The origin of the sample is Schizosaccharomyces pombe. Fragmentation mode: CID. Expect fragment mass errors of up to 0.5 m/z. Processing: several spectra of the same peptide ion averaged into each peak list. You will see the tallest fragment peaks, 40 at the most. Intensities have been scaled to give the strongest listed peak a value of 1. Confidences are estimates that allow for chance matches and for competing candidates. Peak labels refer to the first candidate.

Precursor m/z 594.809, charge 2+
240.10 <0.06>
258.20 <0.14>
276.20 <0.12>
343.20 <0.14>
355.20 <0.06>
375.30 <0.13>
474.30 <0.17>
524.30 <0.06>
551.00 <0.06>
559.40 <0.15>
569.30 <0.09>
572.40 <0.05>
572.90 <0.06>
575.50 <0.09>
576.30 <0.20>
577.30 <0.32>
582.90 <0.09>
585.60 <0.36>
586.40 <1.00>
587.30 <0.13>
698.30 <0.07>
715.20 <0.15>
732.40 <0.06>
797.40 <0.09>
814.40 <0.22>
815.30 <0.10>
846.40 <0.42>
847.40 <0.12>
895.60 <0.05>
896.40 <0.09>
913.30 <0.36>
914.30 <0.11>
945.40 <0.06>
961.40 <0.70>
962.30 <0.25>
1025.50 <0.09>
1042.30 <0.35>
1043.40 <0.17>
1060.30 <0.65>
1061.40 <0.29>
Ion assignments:
276.20: y2
375.30: y3
474.30: y4
732.40: y6
846.40: y7
961.40: y8
1060.30: y9
343.20: b3
715.20: b6
814.40: b7
913.30: b8
1042.30: b9
258.20: y2-H2O
569.30: b5-NH3
698.30: b6-NH3
797.40: b7-NH3
895.60: b8-H2O
896.40: b8-NH3
1025.50: b9-NH3
585.60: p-H2O++
815.30: b7 isotope
847.40: y7 isotope
914.30: b8 isotope
962.30: y8 isotope
1043.40: b9 isotope
1061.40: y9 isotope
Possible peptides:
- KVDNEEVVEK (prob. 99%)
Mods: none
Molecular formula: C50H85N13O20
Monoisotopic mass: 1187.6034 Da
Intensity explained: 70%
Bond coverage: 8 of 9
Species: Schizosaccharomyces pombe
Order taken from the database: none